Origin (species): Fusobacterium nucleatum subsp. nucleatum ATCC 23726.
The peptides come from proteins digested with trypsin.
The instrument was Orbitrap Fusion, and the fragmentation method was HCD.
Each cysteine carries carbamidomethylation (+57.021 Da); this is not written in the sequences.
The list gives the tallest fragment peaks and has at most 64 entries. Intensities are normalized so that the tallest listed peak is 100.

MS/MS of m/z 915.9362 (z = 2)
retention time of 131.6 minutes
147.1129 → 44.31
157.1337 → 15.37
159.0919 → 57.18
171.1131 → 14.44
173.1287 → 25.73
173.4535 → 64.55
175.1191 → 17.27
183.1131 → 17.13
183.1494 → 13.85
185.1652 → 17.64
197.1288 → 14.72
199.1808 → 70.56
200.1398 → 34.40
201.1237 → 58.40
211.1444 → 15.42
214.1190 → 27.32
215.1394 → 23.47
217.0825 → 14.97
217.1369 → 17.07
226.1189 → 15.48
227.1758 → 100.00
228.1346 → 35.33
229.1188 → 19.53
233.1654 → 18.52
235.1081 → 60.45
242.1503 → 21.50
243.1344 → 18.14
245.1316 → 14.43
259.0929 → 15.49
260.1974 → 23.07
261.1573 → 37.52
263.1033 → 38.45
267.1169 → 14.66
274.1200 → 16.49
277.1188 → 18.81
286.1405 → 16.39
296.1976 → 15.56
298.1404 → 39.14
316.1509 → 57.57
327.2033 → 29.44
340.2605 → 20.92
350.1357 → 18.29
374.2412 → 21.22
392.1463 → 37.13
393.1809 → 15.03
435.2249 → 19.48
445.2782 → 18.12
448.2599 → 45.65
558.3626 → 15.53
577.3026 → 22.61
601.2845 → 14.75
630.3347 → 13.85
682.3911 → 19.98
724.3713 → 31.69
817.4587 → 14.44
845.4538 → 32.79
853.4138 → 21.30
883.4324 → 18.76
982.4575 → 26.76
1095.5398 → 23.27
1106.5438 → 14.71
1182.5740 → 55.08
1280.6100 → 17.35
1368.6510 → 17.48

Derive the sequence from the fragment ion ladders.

The precursor appears at m/z 915.9362 with charge 2+; its neutral mass is 1829.858 Da.

y series (read from the C-terminus; start 19.018, water plus a proton):
y1 147.1129: +128.0951 = K
y2 260.1974: +113.0845 = L/I
y4 448.2599: +188.0625 = perhaps G + M, or S + T (order unknown)
y5 577.3026: +129.0427 = E
y6 724.3713: +147.0687 = F
y7 853.4138: +129.0425 = E
y8 982.4575: +129.0437 = E
y9 1095.5398: +113.0823 = L/I
y10 1182.5740: +87.0342 = S
y11 1368.6510: +186.0770 = W
Delta (MH+ - last y): 462.21 = a gap that this step does not resolve

From a start of one proton (1.007), the b ions read from the N-terminal end:
b2 201.1237: +200.1164 = perhaps L/I + S, or T + V (order unknown)
b3 316.1509: +115.0272 = D

Across the two ladders, b 316.1509 to the complement of y 1368.6510: 147.07 = F

Putting the steps together: [200.1164 Da]DFWSLEEFE[188.0625 Da]LK. This is not a full sequence. Each L may be isoleucine.

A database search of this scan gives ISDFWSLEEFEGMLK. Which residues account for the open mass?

- IS: calculated 200.116, observed 200.1164
- GM: calculated 188.062, observed 188.0625
Peptide mass: 1829.855 Da (calculated).

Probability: 99%
Peak identities:
147.11,y1
159.09,Imm-W
173.13,a2
183.11,b2-H2O
201.12,b2
260.20,y2
298.14,b3-H2O
316.15,b3
350.14,internal SDF
448.26,y4
577.30,y5
724.37,y6
853.41,y7
982.46,y8
1095.54,y9
1182.57,y10
1368.65,y11